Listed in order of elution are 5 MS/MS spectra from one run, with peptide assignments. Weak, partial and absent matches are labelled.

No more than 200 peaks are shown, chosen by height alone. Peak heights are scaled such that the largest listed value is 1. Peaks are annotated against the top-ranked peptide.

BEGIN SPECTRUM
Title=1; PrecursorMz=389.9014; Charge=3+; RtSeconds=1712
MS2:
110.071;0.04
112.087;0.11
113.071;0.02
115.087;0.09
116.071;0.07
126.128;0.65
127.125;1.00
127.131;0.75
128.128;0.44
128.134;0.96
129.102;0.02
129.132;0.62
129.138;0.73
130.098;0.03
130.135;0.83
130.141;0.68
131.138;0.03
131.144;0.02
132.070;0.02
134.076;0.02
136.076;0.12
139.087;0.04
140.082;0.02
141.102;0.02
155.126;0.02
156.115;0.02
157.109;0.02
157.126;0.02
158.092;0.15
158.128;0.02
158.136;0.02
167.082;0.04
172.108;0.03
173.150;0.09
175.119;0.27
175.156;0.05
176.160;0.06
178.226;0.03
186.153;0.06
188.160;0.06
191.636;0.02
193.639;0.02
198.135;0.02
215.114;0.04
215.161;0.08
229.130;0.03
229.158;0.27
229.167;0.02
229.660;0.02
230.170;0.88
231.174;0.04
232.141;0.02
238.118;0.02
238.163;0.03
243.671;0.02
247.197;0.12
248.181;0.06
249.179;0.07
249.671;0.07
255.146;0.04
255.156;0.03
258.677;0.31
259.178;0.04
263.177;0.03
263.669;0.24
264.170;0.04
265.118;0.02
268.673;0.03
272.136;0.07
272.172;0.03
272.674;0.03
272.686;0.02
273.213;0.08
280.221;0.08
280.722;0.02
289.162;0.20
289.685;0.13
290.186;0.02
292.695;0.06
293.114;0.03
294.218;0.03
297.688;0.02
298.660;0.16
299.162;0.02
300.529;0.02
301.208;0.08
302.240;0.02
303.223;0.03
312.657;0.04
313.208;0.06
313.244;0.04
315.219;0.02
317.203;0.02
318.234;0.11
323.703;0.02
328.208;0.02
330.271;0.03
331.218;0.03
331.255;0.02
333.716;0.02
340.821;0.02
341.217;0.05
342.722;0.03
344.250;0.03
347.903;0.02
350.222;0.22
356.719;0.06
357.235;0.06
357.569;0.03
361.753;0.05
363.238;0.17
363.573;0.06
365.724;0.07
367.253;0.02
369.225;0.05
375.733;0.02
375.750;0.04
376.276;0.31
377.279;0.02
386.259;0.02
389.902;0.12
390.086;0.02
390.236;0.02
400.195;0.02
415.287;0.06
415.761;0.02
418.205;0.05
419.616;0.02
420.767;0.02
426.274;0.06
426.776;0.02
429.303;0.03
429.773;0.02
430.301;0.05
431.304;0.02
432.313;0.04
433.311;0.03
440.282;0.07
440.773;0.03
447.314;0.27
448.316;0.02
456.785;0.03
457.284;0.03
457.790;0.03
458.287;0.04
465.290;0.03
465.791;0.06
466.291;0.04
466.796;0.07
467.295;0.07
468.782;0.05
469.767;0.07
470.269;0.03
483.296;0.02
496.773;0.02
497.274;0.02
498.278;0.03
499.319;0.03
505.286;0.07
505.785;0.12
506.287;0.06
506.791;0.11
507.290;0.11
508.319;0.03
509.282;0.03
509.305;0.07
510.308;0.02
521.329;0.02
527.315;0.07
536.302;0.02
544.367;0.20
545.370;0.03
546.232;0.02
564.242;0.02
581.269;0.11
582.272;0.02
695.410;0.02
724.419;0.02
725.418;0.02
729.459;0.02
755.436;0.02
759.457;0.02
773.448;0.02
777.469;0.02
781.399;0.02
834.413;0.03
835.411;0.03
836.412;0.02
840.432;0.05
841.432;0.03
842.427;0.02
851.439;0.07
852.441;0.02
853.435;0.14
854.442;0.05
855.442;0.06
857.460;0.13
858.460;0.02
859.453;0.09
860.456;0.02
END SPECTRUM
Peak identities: 175.119 = y(1), 272.172 = y(2), 172.108 = y(3)++, 499.319 = y(4), 328.208 = y(5)++, 157.109 = y(1)-H2O, 158.092 = y(1)-NH3, 255.146 = y(2)-NH3, 331.218 = a(1), 389.902 = precursor+++, 112.087 = immonium R-NH3, 230.170 = whole tag, 126.128 = reporter, 127.125 = reporter, 127.131 = reporter, 128.128 = reporter, 128.134 = reporter, 129.132 = reporter, 129.138 = reporter, 130.135 = reporter, 130.141 = reporter, 131.138 = reporter, 131.144 = reporter, 231.174 = whole tag isotope, 390.236 = precursor+++ isotope
Interpretation: [TMT6plex]-EGPRRAPR [tentative, 50%]
Observed mass: 1166.682 Da

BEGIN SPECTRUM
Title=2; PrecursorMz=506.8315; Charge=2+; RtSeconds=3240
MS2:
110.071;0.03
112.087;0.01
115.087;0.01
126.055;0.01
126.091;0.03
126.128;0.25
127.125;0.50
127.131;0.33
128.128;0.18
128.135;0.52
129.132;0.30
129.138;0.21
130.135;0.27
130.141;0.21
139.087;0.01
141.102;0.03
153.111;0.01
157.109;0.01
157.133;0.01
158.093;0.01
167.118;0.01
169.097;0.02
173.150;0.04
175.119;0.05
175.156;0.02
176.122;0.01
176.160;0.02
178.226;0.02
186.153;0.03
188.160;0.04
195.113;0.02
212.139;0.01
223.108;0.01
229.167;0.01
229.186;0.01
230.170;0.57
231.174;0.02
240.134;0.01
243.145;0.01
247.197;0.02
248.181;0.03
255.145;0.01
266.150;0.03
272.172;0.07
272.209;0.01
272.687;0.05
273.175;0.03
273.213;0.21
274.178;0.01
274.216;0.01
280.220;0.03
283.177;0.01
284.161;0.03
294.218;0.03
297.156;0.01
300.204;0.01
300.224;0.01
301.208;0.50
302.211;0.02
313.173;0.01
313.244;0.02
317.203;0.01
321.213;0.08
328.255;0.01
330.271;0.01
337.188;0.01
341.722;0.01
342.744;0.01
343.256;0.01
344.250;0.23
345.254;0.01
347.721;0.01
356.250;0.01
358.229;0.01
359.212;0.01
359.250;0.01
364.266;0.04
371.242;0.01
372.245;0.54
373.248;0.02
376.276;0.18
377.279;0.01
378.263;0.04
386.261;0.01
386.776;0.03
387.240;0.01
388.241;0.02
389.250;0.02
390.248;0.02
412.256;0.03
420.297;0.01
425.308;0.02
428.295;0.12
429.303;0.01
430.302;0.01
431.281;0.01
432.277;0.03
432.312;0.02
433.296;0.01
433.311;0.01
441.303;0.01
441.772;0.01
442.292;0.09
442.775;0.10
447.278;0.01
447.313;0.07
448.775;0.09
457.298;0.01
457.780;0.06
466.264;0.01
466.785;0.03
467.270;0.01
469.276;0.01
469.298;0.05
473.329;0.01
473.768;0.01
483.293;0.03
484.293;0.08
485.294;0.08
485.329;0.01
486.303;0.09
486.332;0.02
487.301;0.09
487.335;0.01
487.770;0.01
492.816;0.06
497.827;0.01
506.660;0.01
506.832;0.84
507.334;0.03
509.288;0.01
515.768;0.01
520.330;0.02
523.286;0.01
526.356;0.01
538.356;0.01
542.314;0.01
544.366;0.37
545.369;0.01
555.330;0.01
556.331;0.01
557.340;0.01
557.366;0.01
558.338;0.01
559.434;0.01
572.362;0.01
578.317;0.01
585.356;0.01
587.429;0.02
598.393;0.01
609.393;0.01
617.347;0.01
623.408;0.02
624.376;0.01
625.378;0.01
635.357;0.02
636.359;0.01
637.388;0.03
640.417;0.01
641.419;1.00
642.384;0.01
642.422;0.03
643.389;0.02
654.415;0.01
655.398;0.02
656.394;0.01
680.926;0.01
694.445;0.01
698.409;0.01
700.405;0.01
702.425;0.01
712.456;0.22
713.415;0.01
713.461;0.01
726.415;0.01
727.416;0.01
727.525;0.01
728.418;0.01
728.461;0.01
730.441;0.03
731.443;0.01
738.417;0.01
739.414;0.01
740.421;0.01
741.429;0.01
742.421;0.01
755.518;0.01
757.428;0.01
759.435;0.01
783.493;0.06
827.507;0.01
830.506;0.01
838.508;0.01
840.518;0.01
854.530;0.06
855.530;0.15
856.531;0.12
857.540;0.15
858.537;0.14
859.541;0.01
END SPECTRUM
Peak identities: -
Interpretation: none found
Observed mass: 1011.648 Da

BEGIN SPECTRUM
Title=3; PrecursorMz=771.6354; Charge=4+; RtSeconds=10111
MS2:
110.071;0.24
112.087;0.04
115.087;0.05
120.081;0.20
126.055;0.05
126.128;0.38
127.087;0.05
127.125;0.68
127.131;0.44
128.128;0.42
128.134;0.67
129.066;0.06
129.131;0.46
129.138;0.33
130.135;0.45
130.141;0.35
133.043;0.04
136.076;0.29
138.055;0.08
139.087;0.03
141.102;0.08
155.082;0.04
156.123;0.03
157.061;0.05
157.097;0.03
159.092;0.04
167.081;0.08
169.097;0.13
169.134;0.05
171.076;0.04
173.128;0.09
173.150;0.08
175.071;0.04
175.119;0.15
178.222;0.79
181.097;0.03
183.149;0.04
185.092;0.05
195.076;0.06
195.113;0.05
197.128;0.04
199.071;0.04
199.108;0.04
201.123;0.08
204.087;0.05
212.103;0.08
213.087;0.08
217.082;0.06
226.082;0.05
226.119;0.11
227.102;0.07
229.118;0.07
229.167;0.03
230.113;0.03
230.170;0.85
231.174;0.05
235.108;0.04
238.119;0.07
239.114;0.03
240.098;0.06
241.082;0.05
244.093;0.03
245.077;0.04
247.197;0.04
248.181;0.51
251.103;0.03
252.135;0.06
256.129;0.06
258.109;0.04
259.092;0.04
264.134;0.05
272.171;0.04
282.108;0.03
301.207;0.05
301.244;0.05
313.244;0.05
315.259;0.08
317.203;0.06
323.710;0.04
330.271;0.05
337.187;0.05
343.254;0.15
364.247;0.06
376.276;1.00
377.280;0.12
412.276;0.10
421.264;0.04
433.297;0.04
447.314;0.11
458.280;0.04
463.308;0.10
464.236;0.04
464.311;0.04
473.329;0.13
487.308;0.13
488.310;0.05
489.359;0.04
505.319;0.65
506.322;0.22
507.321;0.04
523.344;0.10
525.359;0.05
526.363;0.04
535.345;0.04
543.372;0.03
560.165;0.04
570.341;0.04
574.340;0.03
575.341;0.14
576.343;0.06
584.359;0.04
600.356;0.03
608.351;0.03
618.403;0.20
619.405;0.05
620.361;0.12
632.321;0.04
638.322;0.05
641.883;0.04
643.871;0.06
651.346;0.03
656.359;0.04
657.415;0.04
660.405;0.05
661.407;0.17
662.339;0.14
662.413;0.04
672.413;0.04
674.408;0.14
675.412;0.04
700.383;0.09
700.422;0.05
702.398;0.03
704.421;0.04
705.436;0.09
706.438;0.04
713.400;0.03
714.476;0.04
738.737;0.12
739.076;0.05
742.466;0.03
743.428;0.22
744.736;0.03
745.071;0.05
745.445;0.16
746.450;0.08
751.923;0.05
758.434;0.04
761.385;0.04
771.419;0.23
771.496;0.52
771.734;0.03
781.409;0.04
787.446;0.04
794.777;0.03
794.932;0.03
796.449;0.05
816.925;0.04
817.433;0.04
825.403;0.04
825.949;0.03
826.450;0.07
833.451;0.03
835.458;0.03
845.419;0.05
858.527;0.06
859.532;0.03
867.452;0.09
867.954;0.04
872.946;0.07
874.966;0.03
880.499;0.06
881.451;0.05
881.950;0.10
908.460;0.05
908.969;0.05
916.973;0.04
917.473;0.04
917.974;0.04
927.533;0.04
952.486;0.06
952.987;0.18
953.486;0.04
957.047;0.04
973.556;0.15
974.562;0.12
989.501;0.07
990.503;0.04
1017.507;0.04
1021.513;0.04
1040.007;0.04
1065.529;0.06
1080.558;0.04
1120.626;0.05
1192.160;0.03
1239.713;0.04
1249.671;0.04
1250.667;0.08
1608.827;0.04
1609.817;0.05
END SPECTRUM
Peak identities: -
Interpretation: unidentified
Observed mass: 3082.512 Da

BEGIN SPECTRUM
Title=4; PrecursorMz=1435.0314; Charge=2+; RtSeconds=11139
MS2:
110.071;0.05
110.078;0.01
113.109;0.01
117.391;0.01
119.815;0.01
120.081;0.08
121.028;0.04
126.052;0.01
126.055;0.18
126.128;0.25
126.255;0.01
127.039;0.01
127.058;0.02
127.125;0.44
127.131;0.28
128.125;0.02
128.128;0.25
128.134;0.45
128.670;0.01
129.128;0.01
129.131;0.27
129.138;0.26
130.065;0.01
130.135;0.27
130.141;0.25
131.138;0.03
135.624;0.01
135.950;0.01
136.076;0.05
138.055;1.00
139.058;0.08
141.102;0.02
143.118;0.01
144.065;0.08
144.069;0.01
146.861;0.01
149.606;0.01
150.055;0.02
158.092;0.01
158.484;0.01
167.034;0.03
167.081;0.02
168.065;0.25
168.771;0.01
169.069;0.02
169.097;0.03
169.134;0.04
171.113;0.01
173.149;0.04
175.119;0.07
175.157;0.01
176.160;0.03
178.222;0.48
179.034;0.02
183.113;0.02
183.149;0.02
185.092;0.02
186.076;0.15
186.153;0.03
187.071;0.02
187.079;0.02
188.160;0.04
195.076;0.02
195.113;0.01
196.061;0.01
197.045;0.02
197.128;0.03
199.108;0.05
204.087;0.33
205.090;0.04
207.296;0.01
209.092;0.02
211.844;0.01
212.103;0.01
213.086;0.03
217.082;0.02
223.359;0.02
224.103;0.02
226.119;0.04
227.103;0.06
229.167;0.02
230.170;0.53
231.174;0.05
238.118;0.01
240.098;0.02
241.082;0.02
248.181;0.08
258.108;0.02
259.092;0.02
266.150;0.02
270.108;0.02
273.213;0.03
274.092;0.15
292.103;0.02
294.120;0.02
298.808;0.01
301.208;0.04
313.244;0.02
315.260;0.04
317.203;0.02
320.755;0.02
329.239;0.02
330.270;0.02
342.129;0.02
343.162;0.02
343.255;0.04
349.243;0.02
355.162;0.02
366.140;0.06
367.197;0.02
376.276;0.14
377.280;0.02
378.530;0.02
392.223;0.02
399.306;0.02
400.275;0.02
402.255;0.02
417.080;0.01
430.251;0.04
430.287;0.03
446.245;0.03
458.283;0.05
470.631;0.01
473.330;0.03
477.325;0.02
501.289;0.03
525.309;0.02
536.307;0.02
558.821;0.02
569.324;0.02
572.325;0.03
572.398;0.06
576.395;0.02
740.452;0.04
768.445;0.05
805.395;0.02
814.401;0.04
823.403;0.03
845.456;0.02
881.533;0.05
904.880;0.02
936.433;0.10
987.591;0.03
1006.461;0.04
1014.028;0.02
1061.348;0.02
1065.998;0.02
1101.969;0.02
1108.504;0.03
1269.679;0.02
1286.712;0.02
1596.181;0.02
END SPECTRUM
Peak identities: -
Interpretation: unknown
Observed mass: 2868.048 Da

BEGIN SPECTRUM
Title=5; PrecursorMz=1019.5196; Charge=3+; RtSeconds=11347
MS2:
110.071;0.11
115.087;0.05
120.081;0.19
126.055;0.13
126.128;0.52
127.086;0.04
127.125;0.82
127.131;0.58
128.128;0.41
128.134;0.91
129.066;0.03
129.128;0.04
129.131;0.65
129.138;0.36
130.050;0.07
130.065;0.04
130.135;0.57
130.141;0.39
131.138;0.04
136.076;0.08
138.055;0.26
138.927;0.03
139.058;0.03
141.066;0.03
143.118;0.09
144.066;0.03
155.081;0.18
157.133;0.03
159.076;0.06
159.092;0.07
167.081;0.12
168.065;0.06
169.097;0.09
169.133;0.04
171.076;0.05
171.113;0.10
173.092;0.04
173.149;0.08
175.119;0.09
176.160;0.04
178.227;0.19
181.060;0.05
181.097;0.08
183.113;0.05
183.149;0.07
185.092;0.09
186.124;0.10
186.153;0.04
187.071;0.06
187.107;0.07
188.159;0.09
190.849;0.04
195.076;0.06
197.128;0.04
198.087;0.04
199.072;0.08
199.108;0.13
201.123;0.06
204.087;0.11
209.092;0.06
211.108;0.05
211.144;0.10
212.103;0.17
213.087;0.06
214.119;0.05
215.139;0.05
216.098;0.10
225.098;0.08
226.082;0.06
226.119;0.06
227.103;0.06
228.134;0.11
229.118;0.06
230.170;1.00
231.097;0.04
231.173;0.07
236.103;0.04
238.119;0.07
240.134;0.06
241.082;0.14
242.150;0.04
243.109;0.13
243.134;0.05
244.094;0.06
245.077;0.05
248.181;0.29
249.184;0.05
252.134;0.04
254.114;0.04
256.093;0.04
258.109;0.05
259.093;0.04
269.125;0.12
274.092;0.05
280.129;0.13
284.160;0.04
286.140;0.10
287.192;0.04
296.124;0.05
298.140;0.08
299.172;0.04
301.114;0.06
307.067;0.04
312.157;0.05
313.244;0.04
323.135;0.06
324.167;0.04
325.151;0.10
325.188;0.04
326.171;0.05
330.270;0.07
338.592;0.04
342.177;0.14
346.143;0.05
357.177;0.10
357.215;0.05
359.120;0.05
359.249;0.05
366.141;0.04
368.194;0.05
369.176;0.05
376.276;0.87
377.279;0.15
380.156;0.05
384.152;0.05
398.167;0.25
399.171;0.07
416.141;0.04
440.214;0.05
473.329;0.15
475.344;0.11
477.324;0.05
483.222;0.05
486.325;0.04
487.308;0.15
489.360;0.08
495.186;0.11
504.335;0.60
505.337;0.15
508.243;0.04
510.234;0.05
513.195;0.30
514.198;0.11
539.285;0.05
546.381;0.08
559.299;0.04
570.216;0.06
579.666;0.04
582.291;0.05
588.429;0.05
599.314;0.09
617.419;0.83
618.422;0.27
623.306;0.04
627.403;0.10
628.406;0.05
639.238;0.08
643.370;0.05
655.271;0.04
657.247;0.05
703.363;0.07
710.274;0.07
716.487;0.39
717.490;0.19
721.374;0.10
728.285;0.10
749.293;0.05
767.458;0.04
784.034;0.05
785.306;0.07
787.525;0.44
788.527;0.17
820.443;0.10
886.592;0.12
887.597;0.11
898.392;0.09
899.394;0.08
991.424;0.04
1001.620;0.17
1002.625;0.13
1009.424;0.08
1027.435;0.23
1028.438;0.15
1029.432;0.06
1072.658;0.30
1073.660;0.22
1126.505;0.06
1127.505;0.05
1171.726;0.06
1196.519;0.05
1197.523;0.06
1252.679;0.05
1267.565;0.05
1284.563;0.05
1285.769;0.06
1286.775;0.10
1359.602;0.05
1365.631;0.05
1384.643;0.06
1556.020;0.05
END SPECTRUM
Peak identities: 376.276 = y(1), 171.076 = b(1), 359.249 = y(1)-NH3, 240.134 = a(2), 120.081 = immonium F, 230.170 = whole tag, 126.128 = reporter, 127.125 = reporter, 127.131 = reporter, 128.128 = reporter, 128.134 = reporter, 129.128 = reporter, 129.131 = reporter, 129.138 = reporter, 130.135 = reporter, 130.141 = reporter, 131.138 = reporter, 231.173 = whole tag isotope, 377.279 = y(1) isotope
Interpretation: [Acetyl]-QPAVT[Phospho]PS[Phospho]VILFPPSSEELK[TMT6plex]DNK[TMT6plex] [speculative, 30%]
Observed mass: 3055.537 Da

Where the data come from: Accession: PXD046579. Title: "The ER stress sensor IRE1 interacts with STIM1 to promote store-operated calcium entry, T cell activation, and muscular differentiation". Sample organism: Mus musculus. Lysis, trypsin digestion, TMT labelling, pooling, Fe-NTA phosphopeptide enrichment; nanoLC C18 180 min gradient on Orbitrap Fusion Lumos, DDA with HCD MS2 in Orbitrap. Conditions of this sample: strain: mouse embryonic fibroblasts; material: cells; medium: 25 mM glucose medium; extract: Fe-NTA phosphopeptide enrichment; mixed genotypes: IRE1 knockout and IRE1 knockout with IRE1-HA re-expression. Proteolytic enzyme: trypsin. Fragmentation: HCD; instrument: Orbitrap Fusion Lumos.